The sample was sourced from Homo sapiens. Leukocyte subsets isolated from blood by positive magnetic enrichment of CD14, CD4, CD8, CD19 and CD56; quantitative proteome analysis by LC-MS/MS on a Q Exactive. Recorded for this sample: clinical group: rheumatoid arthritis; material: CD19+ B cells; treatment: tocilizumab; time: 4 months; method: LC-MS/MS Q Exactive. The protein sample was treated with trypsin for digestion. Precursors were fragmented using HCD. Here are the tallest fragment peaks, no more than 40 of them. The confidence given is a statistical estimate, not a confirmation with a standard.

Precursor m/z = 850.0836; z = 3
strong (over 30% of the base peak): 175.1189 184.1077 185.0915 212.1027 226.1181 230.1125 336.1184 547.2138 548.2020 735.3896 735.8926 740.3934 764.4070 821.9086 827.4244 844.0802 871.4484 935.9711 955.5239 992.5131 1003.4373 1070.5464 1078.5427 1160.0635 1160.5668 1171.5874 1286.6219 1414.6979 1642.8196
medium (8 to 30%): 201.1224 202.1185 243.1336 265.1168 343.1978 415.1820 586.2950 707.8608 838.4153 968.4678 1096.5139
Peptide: QTYGDIEVDLKDTDKSSTYTLR (0.99)
Mods: none
Calculated mass: 2547.2340 Da
Bonds covered: 15 of 21
Protein match: Receptor-type tyrosine-protein phosphatase C (PTPRC, P08575)
Organism: Homo sapiens
Neutral mass: 2547.229 Da
Stretches of unproven order: Q1-T2, G4-D5, S17-L21
Assigned peaks: 175.1189: y_1, 202.1185: a_2, 212.1027: b_2-18, 230.1125: b_2, 243.1336: internal IE, 265.1168: internal TY, 336.1184: internal YGD, 415.1820: internal GDIE, 547.2138: b_5-18, 548.2020: b_5-17, 586.2950: y_10^2, 707.8608: y_12^2, 740.3934: y_6, 764.4070: y_13^2, 821.9086: y_14^2, 827.4244: y_7, 844.0802: prec-18^3, 871.4484: y_15^2, 935.9711: y_16^2, 955.5239: y_8, 992.5131: y_17^2, 1003.4373: b_9-18, 1070.5464: y_9, 1078.5427: y_19^2, 1160.0635: y_20^2, 1160.5668: y_20^2 13C, 1171.5874: y_10, 1286.6219: y_11, 1414.6979: y_12, 1642.8196: y_14